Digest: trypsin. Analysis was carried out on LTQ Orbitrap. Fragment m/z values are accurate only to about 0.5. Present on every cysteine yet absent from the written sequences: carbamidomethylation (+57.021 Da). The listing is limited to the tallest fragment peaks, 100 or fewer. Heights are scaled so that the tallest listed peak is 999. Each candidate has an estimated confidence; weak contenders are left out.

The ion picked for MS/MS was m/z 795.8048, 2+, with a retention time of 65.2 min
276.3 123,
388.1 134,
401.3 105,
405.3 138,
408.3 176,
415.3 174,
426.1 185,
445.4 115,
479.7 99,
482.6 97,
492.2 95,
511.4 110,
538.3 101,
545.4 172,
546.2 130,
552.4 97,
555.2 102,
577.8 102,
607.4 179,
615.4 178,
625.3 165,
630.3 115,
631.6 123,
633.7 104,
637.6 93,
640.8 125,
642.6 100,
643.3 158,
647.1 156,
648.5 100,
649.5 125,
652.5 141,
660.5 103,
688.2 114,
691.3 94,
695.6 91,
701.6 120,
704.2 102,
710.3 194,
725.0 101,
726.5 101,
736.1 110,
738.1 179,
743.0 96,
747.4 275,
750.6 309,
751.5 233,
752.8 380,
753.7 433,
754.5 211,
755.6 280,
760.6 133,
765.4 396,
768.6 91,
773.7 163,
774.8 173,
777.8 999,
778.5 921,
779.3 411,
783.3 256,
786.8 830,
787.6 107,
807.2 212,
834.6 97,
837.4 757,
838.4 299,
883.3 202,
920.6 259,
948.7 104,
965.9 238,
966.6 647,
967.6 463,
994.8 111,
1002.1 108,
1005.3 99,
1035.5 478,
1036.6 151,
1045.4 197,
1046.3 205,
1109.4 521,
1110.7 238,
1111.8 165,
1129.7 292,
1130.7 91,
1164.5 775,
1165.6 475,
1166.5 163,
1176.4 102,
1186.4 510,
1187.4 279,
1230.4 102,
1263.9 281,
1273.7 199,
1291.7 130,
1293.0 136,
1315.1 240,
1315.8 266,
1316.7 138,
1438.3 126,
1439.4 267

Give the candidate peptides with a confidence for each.
CDEGYESGFMMMK(+6.02) - 99%

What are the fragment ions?
786.8 precursor-H2O++, 837.4 y7+, 966.6 y8+, 1186.4 y10+, 967.6 y8+ isotope, 750.6 y6+, 838.4 y7+ isotope, 1129.7 y9+, 1187.4 y10+ isotope, 1315.8 y11+, 1045.4 b9+, 607.4 b5-H2O+, 415.3 y3+, 625.3 b5+, 405.3 b3+, 1316.7 y11+ isotope, 276.3 b2+, 1176.4 b10+, 1130.7 y9+ isotope

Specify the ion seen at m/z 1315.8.
The peak at m/z 1315.8 is the ion y11+, which here means the last 11 residues (EGYESGFMMMK), charge 1+.